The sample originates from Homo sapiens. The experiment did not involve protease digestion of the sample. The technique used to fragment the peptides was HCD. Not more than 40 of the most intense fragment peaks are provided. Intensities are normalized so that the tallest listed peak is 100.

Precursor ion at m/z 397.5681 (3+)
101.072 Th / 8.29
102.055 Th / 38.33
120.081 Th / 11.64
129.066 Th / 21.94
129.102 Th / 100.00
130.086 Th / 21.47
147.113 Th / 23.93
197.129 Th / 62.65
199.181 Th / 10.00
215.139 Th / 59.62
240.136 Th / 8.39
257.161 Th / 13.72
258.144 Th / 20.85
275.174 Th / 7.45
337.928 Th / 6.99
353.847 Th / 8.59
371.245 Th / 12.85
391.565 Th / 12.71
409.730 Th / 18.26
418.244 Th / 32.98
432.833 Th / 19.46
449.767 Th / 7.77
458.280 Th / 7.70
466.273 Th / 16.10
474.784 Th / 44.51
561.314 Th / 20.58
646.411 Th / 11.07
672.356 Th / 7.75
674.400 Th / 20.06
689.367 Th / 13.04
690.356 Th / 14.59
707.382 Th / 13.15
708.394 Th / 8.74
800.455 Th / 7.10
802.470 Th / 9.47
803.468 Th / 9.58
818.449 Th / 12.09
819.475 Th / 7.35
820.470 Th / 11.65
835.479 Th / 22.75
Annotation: 101.072 (imm Q); 102.055 (a1); 120.081 (imm F); 129.102 (y1-H2O); 130.086 (y1-NH3); 147.113 (y1); 215.139 (a2); 257.161 (y2-H2O); 258.144 (y2-NH3); 275.174 (y2); 391.565 (parent-H2O+++); 409.730 (y6-NH3++); 418.244 (y6++); 466.273 (y7-NH3++); 474.784 (y7++); 561.314 (internal KRFE); 689.367 (y5-H2O); 690.356 (y5-NH3); 707.382 (y5); 818.449 (y6-NH3); 835.479 (y6)
Possible sequences:
- EIIKRFEQK, 99%
Modified residues: none | Mass error: +0.5 ppm | Bond coverage: 5 of 8 | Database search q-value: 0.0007